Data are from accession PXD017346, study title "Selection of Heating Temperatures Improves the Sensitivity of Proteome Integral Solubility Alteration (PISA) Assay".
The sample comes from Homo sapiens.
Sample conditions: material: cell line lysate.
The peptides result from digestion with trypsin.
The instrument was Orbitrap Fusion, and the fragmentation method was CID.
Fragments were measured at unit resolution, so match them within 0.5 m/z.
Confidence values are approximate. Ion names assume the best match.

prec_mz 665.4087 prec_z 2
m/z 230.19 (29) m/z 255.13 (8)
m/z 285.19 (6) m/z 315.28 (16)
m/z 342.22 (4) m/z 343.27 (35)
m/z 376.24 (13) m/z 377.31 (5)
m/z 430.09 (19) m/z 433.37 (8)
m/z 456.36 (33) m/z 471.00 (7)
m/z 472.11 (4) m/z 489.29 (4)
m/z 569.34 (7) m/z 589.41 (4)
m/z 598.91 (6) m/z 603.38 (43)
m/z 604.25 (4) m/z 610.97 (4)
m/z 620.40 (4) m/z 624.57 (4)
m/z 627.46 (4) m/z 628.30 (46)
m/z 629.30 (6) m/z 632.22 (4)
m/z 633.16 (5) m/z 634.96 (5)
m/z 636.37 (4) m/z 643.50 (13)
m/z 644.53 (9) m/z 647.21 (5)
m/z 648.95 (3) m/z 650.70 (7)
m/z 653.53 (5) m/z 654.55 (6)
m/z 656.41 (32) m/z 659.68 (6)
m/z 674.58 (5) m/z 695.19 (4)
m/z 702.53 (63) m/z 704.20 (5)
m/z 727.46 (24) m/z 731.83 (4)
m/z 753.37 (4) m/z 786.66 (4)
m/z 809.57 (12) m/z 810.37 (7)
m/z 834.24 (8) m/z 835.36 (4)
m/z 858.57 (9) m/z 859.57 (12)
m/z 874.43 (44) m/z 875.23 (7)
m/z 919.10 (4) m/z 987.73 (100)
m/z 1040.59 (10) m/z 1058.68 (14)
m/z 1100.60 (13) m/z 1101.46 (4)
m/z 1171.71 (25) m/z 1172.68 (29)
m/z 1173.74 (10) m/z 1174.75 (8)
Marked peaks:
ion	m/z
y9 or b7	987.73
b4	702.53
y6	628.30
y8	874.43
b3	603.38
y3 or b1	343.27
b2	456.36
p-H2O^2	656.41
y7	727.46
y4	430.09
a1	315.28
b8	1058.68
b8-H2O	1040.59
y2-NH3	255.13
y6 13C	629.30
a4	674.58
b3 13C	604.25
Likeliest peptide: [TMT6plex]-ILFVPTSAPR (secure, 99%)
Error: +0.7 ppm | Explained intensity: 58% | Backbone bonds with an ion: 5 of 9 | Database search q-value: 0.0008 | Species: Homo sapiens | Precursor neutral mass: 1328.803 Da | Termini: one end was not made by the enzyme | Order taken from the database: I1-L2, P5-T6, S7-A8, P9-R10